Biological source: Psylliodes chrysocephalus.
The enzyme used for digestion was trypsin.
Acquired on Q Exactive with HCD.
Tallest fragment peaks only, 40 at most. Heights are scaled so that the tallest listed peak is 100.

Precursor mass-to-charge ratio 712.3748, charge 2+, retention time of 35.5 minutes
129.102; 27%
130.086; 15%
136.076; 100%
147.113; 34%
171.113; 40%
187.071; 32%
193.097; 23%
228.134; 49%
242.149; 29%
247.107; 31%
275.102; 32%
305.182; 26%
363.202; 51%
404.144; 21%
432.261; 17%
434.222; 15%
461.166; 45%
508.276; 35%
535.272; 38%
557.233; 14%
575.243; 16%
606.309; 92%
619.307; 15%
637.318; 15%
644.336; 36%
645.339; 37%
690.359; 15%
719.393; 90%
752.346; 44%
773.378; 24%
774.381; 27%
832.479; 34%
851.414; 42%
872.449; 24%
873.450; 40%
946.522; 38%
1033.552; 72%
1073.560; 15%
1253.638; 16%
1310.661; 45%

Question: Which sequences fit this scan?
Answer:
  IGGYSNLIATESAK - 0.99

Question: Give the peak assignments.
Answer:
y1 +K	147.113
y3 +SA	305.182
y4 +E	434.222
y5 +T	535.272
y6 +A	606.309
y7 +I	719.393
y8 +L	832.479
y9 +N	946.522
y10 +S	1033.552
y12 +GY	1253.638
y13 +G	1310.661
b2 +IG	171.113
b3 +G	228.134
y1-H2O	129.102
y1-NH3	130.086
y10-H2O²⁺	508.276
b6-NH3	575.243
b9-NH3	872.449
imm. Y	136.076

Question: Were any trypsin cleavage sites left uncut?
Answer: Missed sites: 0.

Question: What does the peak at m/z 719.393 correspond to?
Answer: The annotation at m/z 719.393 is y7, which stands for the last 7 residues (IATESAK), charge 1+.

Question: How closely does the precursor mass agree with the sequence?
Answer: The m/z should be 712.3750 in theory, so the error is -0.3 ppm.

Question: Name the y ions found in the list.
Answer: y1, y3, y4, y5, y6, y7, y8, y9, y10, y12 and y13.